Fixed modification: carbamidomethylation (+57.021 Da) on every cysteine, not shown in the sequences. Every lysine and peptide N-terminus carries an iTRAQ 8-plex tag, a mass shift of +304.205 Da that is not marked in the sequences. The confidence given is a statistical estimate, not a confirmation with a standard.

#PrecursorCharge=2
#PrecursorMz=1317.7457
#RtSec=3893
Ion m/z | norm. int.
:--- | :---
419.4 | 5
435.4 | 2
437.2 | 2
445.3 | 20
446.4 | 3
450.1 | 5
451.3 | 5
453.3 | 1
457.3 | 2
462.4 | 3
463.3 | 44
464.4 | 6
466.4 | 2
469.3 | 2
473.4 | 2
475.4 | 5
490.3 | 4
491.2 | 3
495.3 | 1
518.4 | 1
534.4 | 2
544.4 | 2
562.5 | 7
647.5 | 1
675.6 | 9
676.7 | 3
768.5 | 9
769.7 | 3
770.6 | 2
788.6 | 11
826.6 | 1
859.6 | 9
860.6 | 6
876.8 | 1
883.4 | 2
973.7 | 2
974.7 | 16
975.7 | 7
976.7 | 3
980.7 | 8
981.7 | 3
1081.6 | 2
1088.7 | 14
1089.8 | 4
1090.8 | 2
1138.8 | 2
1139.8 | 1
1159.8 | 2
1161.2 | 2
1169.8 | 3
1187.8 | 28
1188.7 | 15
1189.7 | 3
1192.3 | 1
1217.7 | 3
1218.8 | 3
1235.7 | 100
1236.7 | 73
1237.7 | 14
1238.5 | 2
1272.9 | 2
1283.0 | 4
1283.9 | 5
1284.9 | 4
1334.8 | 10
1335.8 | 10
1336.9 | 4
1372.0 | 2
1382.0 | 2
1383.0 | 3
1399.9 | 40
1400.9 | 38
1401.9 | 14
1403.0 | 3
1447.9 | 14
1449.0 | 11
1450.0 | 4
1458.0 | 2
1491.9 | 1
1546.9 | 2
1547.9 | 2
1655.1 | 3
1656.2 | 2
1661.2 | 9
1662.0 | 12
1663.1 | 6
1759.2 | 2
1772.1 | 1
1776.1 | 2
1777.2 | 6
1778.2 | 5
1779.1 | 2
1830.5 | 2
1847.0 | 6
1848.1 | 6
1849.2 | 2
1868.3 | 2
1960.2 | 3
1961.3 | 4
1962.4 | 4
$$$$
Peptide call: GTVLLADNVIVPGTPDFLAYVR
Reliability: 99%
Close rivals: none close
Mods: only the fixed ones
Chemical formula: C115[13C]7H196N29[15N]O34
Intensity explained: 79%
Bonds covered: 14 of 21
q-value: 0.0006
Precursor neutral mass: 2633.477 Da
Order not shown by the fragments: G1-T2, P12-G13, P15-D16, F17-A19, Y20-R22
Identified fragments: 437.2 y(3), 768.5 y(6), 1081.6 y(9), 1235.7 y(11), 1334.8 y(12), 1447.9 y(13), 1661.2 y(15), 1776.1 y(16), 1847.0 y(17), 1960.2 y(18), 463.3 b(2), 562.5 b(3), 675.6 b(4), 788.6 b(5), 859.6 b(6), 974.7 b(7), 1088.7 b(8), 1187.8 b(9), 1399.9 b(11), 1655.1 b(14), 419.4 y(3)-H2O, 490.3 y(4)-H2O, 1217.7 y(11)-H2O, 445.3 b(2)-H2O, 544.4 b(3)-H2O, 1169.8 b(9)-H2O, 1283.0 b(10)-H2O, 1283.9 b(10)-NH3, 1383.0 b(11)-NH3, 435.4 a(2), 534.4 a(3), 1159.8 a(9), 446.4 b(2)-H2O isotope, 464.4 b(2) isotope, 676.7 b(4) isotope, 769.7 y(6) isotope, 860.6 b(6) isotope, 975.7 b(7) isotope, 1089.8 b(8) isotope, 1188.7 b(9) isotope, 1236.7 y(11) isotope, 1284.9 b(10)-NH3 isotope, 1335.8 y(12) isotope, 1400.9 b(11) isotope, 1449.0 y(13) isotope, 1656.2 b(14) isotope, 1662.0 y(15) isotope, 1848.1 y(17) isotope, 1961.3 y(18) isotope

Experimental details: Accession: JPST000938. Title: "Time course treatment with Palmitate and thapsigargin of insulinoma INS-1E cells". Source species: Rattus rattus. Experimental condition: material: INS-1E insulinoma cells; strain: INS-1E. Protease used: trypsin. Run on LTQ Orbitrap Velos, fragmented with CID. Fragment m/z values are accurate only to about 0.5.